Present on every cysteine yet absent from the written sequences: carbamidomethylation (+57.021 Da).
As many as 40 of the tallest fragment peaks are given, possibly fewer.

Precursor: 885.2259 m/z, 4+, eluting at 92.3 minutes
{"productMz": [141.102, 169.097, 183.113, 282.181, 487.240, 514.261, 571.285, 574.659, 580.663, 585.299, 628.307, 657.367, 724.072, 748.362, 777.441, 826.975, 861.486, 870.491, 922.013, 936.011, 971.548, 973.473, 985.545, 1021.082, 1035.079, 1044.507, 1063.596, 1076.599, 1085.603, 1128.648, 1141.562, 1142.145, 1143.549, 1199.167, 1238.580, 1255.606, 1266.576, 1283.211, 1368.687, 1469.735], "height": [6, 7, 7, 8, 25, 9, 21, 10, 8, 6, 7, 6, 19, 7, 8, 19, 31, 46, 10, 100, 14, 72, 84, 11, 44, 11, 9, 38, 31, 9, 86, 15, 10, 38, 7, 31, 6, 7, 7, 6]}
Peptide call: LTRLLGTGLSGARGEAVSMVVTLNPAPQYAHETK
Assignment confidence: highly likely
Share of listed intensity explained: 90%
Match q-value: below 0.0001
From protein: Kinesin-like protein KIF20B isoform X1 (LOC113499871, A0A7E5W7P1)
Observed mass: 3536.874 Da
Order taken from the database: L1-A16, P27-Q28, H31-K34
Peak labels:
936.011,b19^2
1141.562,y10
985.545,b20^2
973.473,y8
870.491,b18^2
1035.079,b21^2
1199.167,b24^2
1076.599,b22-H2O^2
861.486,b18-H2O^2
1085.603,b22^2
1255.606,y11
487.240,y8^2
571.285,y10^2
724.072,b22^3
826.975,b17^2
1142.145,b23^2
1044.507,y9
514.261,y4
580.663,b18^3
777.441,b16^2
748.362,y6
628.307,y11^2
1283.211,b26^2
1238.580,y11-NH3
169.097,int PA
1368.687,y12
657.367,b20^3
141.102,int PA-CO
1469.735,y13
585.299,y5

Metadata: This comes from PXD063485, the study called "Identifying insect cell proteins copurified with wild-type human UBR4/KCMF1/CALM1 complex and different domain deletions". organism=Trichoplusia ni. Experimental condition: strain: High Five cells; material: purified recombinant human UBR4/KCMF1/CALM1 complex with copurified insect proteins; extract: HisTrap affinity and size-exclusion purification. Digestion: trypsin. Which instrument and fragmentation? Orbitrap Exploris 480 and HCD.